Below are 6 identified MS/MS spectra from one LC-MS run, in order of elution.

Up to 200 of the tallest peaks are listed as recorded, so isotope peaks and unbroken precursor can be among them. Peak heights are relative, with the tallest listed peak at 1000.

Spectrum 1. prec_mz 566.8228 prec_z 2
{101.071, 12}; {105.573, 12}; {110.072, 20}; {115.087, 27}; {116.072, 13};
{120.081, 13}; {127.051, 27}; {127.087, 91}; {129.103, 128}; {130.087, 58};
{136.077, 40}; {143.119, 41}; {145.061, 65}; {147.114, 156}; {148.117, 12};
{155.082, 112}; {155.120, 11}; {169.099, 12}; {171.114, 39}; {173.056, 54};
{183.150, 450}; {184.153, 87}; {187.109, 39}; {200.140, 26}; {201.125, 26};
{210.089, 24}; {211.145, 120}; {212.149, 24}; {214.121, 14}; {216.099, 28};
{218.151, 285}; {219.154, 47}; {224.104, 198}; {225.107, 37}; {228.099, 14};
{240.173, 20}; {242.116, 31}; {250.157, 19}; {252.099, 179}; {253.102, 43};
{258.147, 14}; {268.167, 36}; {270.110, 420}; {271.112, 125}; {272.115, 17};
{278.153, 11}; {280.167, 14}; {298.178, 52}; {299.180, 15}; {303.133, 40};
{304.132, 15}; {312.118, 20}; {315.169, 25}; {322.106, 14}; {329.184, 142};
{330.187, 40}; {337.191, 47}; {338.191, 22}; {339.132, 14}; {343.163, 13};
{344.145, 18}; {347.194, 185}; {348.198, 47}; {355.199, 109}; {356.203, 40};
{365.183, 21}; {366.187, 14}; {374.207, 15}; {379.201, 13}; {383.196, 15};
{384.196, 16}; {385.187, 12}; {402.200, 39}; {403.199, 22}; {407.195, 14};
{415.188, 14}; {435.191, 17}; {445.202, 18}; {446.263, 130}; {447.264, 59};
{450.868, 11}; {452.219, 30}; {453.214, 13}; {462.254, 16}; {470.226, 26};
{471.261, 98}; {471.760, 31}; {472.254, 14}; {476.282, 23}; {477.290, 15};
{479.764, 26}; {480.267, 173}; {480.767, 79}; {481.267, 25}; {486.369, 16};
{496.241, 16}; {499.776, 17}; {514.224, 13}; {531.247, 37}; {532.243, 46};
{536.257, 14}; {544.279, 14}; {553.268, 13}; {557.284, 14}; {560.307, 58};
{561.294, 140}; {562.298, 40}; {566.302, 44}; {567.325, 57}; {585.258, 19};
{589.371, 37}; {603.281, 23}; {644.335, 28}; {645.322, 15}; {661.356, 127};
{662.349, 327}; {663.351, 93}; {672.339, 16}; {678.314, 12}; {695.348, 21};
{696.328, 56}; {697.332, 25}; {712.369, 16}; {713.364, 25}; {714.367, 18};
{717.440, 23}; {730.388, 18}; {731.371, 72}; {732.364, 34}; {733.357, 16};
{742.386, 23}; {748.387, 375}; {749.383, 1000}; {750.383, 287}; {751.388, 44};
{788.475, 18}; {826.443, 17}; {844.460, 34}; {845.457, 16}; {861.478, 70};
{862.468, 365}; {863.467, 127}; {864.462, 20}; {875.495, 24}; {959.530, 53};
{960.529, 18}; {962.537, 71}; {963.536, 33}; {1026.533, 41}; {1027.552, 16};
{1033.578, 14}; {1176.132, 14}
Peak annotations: 476.28 y4 | 589.37 y5 +I | 717.44 y6 +Q | 788.48 y7 +A | 875.50 y8 +S | 962.54 y9 +S | 1033.58 y10 +A | 171.11 b2 +VA | 258.15 b3 +S | 544.28 b6 +SAQ | 143.12 a2 | 101.07 immonium Q | 963.54 y9 M+1
Best candidate: VASSAQISITR
Confidence in the match: highly likely
Protein: MIOREX complex component 1 (MRX1, P40050)
Precursor neutral mass: 1131.631 Da
Apparently also in the isolation window: DGPLSTNVEAK (2+), giving 147.11 y1 | 173.06 b2 | 218.15 y2 | 270.11 b3 | 347.19 y3 | 383.20 b4 | 446.26 y4 | 470.23 b5 | 560.31 y5 | 661.36 y6 | 748.39 y7 | 861.48 y8

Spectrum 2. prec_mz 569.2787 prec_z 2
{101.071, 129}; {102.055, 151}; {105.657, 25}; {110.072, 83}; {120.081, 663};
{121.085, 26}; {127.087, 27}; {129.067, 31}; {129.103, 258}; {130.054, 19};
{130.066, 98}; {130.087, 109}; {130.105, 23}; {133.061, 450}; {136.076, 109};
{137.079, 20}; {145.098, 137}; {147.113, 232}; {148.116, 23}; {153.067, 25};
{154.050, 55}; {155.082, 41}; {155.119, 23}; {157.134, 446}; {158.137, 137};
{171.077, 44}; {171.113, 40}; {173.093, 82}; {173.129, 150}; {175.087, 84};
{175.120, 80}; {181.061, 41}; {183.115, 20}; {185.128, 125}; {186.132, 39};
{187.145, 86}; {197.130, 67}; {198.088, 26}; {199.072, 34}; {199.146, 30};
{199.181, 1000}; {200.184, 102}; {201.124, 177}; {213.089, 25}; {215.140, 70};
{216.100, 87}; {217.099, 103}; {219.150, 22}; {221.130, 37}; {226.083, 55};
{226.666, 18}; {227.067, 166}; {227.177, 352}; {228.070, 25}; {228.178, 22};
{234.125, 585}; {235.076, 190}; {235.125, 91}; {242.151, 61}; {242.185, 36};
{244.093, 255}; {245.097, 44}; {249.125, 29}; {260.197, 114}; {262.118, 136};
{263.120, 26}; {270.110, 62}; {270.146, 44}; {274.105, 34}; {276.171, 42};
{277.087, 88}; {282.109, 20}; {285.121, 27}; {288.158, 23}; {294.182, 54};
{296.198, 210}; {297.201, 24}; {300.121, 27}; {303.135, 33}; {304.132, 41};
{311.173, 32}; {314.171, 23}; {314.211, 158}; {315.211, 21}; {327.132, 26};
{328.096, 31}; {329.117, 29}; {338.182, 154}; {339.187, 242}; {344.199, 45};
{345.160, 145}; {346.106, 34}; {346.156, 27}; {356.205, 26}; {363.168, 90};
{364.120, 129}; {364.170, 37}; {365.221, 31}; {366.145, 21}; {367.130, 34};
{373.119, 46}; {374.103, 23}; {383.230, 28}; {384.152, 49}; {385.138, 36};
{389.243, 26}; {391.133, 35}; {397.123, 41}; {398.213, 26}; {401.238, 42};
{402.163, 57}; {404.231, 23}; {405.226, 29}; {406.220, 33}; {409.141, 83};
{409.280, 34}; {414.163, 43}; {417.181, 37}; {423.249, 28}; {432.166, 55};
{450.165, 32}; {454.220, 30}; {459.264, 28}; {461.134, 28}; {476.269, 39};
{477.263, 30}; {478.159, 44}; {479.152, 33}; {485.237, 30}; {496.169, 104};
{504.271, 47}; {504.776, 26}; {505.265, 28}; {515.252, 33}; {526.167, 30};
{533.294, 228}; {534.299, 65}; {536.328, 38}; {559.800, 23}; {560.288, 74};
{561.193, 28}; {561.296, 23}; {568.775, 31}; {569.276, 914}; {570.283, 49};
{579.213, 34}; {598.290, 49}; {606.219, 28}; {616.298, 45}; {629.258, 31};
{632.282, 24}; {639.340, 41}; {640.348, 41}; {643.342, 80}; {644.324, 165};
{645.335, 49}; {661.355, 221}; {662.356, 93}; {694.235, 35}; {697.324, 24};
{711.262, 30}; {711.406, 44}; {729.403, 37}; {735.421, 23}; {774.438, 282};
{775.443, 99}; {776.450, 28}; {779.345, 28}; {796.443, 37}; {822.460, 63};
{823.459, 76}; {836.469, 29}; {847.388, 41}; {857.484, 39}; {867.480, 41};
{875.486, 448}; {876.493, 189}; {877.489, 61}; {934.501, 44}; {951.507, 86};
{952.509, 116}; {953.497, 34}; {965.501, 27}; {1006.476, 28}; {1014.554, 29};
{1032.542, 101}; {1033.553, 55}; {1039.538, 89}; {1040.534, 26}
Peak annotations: 133.06 y1 +N | 409.14 y3 +M(+15.99)E | 496.17 y4 +S | 711.26 y6 +SQ | 227.18 b2 +LI | 314.21 b3 +S | 729.40 b7 | 244.09 y2-H2O | 391.13 y3-H2O | 478.16 y4-H2O | 479.15 y4-NH3 | 606.22 y5-H2O | 694.24 y6-NH3 | 847.39 y8-CH4SO | 296.20 b3-H2O | 409.28 b4-H2O | 711.41 b7-H2O | 199.18 a2 | 569.28 parent(2+) | 270.15 int. SLS-H2O | 288.16 int. SLS | 346.11 int. SM(+15.99)E-H2O | 364.12 int. SM(+15.99)E | 401.24 int. ISLS | 450.17 int. SQSM(+15.99) | 101.07 immonium Q | 102.06 immonium E | 200.18 a2 M+1 | 228.18 b2 M+1 | 245.10 y2-H2O M+1 | 297.20 b3-H2O M+1 | 315.21 b3 M+1
Best candidate: LISLSQSM(+15.99)EN
Confidence in the match: almost certain
Protein: Protein ATP11, mitochondrial (ATP11, P32453)
Precursor neutral mass: 1136.543 Da

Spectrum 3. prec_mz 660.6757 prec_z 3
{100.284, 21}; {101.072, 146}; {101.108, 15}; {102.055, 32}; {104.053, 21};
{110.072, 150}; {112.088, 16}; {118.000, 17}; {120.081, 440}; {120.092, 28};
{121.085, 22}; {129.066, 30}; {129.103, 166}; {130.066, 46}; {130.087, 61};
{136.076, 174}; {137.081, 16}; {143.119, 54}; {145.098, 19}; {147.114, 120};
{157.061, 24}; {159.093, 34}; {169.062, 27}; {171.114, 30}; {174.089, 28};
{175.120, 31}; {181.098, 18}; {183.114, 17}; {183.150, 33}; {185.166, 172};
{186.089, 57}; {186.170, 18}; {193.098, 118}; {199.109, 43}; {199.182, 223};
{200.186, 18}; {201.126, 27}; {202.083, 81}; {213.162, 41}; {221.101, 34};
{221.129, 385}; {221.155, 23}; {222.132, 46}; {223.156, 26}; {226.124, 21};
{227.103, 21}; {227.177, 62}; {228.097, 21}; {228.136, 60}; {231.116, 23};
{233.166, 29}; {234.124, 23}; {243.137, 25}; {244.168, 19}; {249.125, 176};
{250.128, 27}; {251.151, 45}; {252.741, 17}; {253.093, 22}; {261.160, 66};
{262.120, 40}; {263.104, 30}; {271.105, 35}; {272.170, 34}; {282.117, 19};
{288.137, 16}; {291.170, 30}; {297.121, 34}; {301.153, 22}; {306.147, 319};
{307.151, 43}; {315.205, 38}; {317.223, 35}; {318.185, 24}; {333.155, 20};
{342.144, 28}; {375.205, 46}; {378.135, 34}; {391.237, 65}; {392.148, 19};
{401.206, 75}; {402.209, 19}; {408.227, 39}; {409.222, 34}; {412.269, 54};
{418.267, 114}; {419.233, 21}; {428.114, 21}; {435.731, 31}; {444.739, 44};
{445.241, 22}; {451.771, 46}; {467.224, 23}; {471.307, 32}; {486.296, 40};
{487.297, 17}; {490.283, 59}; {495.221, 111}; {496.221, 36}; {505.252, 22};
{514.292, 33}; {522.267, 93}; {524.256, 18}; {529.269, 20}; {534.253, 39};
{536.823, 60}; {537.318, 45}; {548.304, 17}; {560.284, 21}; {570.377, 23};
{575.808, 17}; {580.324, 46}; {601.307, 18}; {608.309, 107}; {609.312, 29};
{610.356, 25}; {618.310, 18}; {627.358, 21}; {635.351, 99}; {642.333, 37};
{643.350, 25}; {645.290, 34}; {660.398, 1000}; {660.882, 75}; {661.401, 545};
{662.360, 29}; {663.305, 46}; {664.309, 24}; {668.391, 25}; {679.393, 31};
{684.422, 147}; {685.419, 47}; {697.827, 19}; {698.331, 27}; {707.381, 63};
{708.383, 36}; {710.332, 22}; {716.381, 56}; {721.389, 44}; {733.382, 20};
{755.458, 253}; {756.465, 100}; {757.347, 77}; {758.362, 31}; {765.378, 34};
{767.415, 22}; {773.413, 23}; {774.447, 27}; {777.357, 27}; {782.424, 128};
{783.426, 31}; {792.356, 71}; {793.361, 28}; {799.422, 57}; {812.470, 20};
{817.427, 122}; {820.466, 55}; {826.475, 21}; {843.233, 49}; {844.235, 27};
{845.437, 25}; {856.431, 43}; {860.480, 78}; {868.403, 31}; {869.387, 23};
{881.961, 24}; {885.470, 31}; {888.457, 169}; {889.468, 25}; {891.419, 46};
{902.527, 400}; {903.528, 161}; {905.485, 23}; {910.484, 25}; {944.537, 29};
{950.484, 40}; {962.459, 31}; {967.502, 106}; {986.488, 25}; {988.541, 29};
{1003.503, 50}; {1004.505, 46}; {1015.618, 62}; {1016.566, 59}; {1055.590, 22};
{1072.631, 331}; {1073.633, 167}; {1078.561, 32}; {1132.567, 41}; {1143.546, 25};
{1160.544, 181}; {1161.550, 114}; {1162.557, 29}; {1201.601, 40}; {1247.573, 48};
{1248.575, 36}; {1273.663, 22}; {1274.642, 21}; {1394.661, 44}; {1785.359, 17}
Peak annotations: 147.11 y1 +K | 291.17 y3 +GS | 534.25 y5 +NE | 663.31 y6 +E | 792.36 y7 +E | 891.42 y8 +V | 962.46 y9 +A | 1160.54 y11 +PT | 1273.66 y12 +I | 213.16 b2 +VL | 707.38 b6 | 820.47 b7 +I | 845.44 b15(2+) | 129.10 y1-H2O | 130.09 y1-NH3 | 645.29 y6-H2O | 1143.55 y11-NH3 | 185.17 a2 | 101.11 immonium K | 102.06 immonium E | 110.07 immonium H | 186.17 a2 M+1 | 664.31 y6 M+1 | 708.38 b6 M+1 | 793.36 y7 M+1 | 1161.55 y11 M+1 | 1162.56 y11 M+2
Best candidate: VLDELHIPTAVEENEGSK
Confidence in the match: highly likely
Protein: N-acyl-phosphatidylethanolamine-hydrolyzing phospholipase D, mitochondrial (FMP30, Q02883)
Precursor neutral mass: 1979.005 Da

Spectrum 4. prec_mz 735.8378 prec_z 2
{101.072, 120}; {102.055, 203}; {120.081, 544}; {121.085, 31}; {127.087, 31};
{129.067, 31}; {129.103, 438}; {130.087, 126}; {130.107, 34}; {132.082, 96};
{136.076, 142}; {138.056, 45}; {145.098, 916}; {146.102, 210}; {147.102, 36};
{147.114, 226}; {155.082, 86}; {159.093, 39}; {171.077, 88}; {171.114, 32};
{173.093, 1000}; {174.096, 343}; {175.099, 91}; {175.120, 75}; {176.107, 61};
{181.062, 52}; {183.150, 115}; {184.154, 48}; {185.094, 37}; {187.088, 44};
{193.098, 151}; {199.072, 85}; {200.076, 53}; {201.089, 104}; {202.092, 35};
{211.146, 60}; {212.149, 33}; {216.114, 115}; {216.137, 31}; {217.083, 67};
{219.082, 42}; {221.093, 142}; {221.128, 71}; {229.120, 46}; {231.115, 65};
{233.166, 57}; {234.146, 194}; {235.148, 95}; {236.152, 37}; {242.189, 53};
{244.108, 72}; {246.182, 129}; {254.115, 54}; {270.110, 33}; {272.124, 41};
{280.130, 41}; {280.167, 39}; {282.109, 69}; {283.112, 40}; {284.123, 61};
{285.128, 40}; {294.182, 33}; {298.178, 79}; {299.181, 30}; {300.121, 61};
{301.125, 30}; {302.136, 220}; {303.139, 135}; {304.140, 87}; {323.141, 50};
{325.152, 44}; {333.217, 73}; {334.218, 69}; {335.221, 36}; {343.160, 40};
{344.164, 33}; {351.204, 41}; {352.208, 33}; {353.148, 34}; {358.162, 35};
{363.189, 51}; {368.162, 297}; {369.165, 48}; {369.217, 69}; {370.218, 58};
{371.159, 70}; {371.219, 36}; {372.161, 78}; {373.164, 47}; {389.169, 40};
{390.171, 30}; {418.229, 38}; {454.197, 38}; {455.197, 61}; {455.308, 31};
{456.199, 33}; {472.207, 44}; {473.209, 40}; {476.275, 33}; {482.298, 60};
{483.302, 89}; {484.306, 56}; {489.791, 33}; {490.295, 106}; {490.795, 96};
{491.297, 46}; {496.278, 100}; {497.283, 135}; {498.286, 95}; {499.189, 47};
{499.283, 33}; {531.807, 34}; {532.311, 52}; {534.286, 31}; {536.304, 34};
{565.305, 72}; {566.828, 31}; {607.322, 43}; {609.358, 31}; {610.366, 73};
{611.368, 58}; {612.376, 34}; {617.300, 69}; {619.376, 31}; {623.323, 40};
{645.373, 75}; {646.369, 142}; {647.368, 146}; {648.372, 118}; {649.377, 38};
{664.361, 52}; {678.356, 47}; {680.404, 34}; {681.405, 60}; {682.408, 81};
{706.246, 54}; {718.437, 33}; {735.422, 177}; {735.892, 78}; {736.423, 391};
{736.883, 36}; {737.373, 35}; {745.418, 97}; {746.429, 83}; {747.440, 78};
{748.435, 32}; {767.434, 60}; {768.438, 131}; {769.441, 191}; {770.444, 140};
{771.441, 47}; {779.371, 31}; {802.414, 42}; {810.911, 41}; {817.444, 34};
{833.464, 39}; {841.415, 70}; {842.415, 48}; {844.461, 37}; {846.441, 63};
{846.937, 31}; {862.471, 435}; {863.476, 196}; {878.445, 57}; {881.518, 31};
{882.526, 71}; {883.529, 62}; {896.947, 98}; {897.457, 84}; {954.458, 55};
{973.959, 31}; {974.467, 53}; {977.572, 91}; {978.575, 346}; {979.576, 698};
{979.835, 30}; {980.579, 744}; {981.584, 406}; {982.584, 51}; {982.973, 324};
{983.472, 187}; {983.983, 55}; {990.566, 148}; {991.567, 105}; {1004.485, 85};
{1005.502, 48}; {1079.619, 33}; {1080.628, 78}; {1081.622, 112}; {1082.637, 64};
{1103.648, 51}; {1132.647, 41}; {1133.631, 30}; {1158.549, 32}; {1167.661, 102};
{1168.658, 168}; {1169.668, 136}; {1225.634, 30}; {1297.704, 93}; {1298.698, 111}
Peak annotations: 147.11 y1 +K | 363.19 y3 +SE | 476.28 y4 +L | 607.32 y5 +M | 678.36 y6 +A | 841.42 y7 +Y | 1004.49 y8 +Y | 129.10 y1-H2O | 130.09 y1-NH3 | 231.12 b2-H2O | 221.13 a2 | 102.06 immonium E | 120.08 immonium F | 136.08 immonium Y | 121.09 immonium F M+1 | 130.11 y1-H2O M+1 | 842.42 y7 M+1
Best candidate: FTAM(+15.99)YYAMLSEK
Confidence in the match: highly likely
Protein: Glutathione reductase (GLR1, P41921)
Precursor neutral mass: 1469.661 Da

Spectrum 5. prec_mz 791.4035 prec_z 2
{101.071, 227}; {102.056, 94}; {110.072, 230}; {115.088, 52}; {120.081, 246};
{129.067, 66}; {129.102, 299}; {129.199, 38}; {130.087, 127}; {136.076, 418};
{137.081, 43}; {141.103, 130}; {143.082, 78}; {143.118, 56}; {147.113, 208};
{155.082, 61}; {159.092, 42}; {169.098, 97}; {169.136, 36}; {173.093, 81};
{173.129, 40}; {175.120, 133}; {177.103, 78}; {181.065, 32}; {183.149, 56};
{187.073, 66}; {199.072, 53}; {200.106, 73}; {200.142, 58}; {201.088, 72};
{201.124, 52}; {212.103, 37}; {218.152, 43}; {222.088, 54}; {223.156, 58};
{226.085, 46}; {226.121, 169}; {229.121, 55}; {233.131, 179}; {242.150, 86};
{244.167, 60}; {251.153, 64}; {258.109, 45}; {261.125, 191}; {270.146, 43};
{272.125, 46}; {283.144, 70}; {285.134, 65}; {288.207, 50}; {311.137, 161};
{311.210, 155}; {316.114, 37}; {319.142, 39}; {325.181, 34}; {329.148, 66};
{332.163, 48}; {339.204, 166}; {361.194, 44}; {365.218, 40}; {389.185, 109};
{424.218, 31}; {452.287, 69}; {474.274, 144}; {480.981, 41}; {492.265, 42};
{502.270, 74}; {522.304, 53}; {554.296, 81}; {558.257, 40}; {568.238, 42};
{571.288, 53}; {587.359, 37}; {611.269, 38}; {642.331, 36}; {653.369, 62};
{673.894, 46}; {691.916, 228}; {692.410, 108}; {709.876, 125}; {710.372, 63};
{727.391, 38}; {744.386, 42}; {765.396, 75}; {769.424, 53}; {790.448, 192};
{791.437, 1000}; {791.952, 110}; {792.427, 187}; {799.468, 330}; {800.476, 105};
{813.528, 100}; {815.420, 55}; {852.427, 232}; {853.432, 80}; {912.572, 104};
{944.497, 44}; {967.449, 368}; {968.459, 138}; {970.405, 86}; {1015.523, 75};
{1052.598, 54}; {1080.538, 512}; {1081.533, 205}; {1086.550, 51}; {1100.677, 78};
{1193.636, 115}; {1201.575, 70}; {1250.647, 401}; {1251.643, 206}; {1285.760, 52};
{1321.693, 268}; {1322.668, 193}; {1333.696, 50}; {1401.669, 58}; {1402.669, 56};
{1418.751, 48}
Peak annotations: 175.12 y1 +R | 288.21 y2 +L | 522.30 y4 +AY | 765.40 y6 +NE | 852.43 y7 +S | 967.45 y8 +D | 1080.54 y9 +L | 1193.64 y10 +I | 1250.65 y11 +G | 1321.69 y12 +A | 1418.75 y13 +P | 709.88 y13(2+) | 261.13 b2 +YP | 332.16 b3 +A | 389.19 b4 +G | 502.27 b5 +I | 233.13 a2 | 474.27 a5 | 226.12 int. PAG | 242.15 int. AGI | 339.20 int. PAGI | 452.29 int. PAGIL | 102.06 immonium E | 136.08 immonium Y | 137.08 immonium Y M+1 | 710.37 y13(2+) M+1 | 853.43 y7 M+1 | 968.46 y8 M+1 | 1081.53 y9 M+1 | 1251.64 y11 M+1
Best candidate: YPAGILDSNEAYLR
Confidence in the match: almost certain
Protein: Mitochondrial chaperone TCM62 (TCM62, P38228)
Precursor neutral mass: 1580.792 Da

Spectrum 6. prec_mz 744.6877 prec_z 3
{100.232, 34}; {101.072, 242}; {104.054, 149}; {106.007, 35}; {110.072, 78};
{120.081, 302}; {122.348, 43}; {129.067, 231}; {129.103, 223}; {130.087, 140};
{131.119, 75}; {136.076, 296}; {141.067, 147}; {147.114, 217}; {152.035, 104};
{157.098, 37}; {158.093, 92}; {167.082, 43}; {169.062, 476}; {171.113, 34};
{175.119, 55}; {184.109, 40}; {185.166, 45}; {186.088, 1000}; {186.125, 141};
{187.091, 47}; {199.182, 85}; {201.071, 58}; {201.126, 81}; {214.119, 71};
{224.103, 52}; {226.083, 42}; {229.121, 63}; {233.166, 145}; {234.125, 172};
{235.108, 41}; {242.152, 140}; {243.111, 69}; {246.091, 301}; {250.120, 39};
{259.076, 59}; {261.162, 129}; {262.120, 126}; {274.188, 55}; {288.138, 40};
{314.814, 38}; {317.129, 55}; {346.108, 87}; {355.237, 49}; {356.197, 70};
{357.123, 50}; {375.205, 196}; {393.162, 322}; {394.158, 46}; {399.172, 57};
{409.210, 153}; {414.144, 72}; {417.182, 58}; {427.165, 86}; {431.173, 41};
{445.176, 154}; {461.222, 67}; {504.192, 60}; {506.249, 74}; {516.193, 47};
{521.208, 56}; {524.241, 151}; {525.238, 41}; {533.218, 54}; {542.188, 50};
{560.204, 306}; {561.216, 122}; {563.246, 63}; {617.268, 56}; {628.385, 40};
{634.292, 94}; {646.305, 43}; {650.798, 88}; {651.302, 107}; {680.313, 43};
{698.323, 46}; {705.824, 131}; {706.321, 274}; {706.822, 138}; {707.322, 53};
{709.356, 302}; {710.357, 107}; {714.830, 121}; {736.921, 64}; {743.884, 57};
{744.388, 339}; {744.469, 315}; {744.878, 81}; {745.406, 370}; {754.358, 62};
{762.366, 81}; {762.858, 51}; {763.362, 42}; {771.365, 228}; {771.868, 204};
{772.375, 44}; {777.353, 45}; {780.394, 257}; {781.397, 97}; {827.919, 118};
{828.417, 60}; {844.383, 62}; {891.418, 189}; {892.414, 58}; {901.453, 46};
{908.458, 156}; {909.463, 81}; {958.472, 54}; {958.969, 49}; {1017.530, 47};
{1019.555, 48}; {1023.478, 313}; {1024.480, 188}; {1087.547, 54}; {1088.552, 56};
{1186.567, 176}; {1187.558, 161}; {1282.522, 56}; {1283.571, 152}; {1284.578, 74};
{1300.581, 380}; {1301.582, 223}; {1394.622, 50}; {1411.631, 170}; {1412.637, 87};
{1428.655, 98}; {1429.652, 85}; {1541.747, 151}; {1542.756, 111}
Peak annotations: 147.11 y1 +K | 409.21 y3 +FD | 524.24 y4 +D | 709.36 y6 +GK | 780.39 y7 +A | 908.46 y8 +Q | 1023.48 y9 +D | 1300.58 y11 +NY | 650.80 y11(2+) | 1428.66 y12 +Q | 714.83 y12(2+) | 1541.75 y13 +L | 771.37 y13(2+) | 827.92 y14(2+) +I | 901.45 y15(2+) +F | 958.47 y16(2+) +N | 186.09 b2 +GQ | 317.13 b3 +M | 431.17 b4 +N | 129.10 y1-H2O | 130.09 y1-NH3 | 891.42 y8-NH3 | 1283.57 y11-NH3 | 1411.63 y12-NH3 | 705.82 y12-H2O(2+) | 706.32 y12-NH3(2+) | 762.37 y13-H2O(2+) | 762.86 y13-NH3(2+) | 169.06 b2-NH3 | 414.14 b4-NH3 | 561.22 b5-NH3 | 158.09 a2 | 129.07 int. AG | 186.13 int. GK | 233.17 int. FI-CO | 234.13 int. NF-CO | 242.15 int. LQ | 243.11 int. QN | 246.09 int. MN | 261.16 int. FI | 262.12 int. NF | 355.24 int. ILQ | 356.20 int. LQN | 375.21 int. NFI | 393.16 int. MNF | 506.25 int. MNFI | 101.07 immonium Q | 104.05 immonium M | 120.08 immonium F | 136.08 immonium Y | 187.09 b2 M+1 | 651.30 y11(2+) M+1 | 706.82 y12-NH3(2+) M+1 | 707.32 y12-NH3(2+) M+2 | 710.36 y6 M+1 | 763.36 y13-NH3(2+) M+1 | 771.87 y13(2+) M+1 | 772.38 y13(2+) M+2 | 781.40 y7 M+1 | 828.42 y14(2+) M+1 | 892.41 y8-NH3 M+1 | 909.46 y8 M+1 | 958.97 y16(2+) M+1 | 1024.48 y9 M+1 | 1284.58 y11-NH3 M+1 | 1301.58 y11 M+1 | 1412.64 y12-NH3 M+1 | 1429.65 y12 M+1 | 1542.76 y13 M+1
Best candidate: GQMNFILQNYDQAGKDFDK
Confidence in the match: almost certain
Protein: Mitochondrial import receptor subunit TOM70 (TOM70, P07213)
Precursor neutral mass: 2231.041 Da

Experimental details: Sample from Saccharomyces cerevisiae. The sample: material: mitochondria; genotype: fmp40 deletion; method: Orbitrap Exploris 480, DDA positive mode. Enzyme used for proteolysis: trypsin. The fragments were produced by HCD.